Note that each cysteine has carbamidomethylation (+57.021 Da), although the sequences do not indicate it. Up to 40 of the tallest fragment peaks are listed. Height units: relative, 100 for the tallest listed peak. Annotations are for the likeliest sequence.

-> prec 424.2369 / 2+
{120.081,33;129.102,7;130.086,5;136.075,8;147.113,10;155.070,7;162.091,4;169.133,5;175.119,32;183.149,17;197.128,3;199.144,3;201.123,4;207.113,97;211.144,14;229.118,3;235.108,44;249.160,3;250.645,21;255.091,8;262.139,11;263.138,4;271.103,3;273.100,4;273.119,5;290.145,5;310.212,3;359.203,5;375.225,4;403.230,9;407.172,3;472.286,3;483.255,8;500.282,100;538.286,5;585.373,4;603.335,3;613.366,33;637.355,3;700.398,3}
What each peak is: {"y1 +R": 175.119, "y2 +D": 290.145, "y3 +L": 403.230, "y4 +P": 500.282, "y4++": 250.645, "y5 +L": 613.366, "b2 +SF": 235.108, "y2-NH3": 273.119, "y4-NH3": 483.255, "a2": 207.113, "internal LP-CO": 183.149, "internal LD-CO": 201.123, "internal LP": 211.144, "internal LD": 229.118, "F immonium": 120.081}
Sequence: SFLPLDR, 0.99
PTMs: none
Error: -0.8 ppm
Matched intensity: 77%
Bond coverage: 5 of 6
From protein: Acyl-CoA dehydrogenase family member 10 (ACAD10, Q6JQN1)
Protein positions: 166-172

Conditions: Sample from Homo sapiens. Sample conditions: strain: MOLM-14; material: cells; genotype: NRAS G12C; extract: multiplexed kinase inhibitor bead enrichment. The peptides result from digestion with trypsin. Tandem mass spectra were obtained on Q Exactive HF by means of HCD fragmentation.